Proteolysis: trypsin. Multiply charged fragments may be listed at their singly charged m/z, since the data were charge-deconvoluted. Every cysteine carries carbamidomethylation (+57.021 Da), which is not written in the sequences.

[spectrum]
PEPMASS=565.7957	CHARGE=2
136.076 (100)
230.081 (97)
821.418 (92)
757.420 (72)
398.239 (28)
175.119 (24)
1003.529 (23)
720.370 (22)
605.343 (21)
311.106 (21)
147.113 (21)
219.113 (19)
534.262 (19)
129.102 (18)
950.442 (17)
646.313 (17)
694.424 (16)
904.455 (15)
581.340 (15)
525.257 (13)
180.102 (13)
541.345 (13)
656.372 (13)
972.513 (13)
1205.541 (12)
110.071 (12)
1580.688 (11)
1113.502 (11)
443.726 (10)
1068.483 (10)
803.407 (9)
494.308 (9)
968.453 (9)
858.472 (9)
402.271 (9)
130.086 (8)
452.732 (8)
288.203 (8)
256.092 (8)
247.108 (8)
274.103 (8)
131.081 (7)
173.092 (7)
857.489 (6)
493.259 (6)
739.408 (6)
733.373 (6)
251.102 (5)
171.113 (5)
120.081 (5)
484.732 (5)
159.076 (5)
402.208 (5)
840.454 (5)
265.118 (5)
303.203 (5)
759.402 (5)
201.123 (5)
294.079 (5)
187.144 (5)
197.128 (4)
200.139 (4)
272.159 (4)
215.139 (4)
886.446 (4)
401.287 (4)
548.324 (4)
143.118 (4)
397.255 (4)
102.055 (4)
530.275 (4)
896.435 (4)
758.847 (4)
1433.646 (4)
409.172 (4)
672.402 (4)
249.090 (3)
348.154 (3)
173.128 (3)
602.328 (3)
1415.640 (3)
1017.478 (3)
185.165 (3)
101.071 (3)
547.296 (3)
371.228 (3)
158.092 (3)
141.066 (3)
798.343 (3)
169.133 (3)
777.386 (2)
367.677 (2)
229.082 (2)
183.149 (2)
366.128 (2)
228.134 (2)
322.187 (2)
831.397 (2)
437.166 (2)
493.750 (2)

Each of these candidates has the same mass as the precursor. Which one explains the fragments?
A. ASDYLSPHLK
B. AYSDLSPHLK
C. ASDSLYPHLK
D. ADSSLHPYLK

A
For the b and y ions, the match counts are 11 for A, 7 for B, 8 for C and 4 for D.

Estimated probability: 0.99
Interpreted peaks: y1 at 147.113; y3 at 397.255; y4 at 494.308; y5 at 581.340; y6 at 694.424; y7 at 857.489; y8 at 972.513; y9^2 at 530.275; b2 at 159.076; b3 at 274.103; b4 at 437.166; y1-H2O at 129.102; y1-NH3 at 130.086; y7-NH3 at 840.454; b2-H2O at 141.066; b3-H2O at 256.092; a2 at 131.081; a4 at 409.172; internal-SDY at 366.128; H immonium at 110.071; Y immonium at 136.076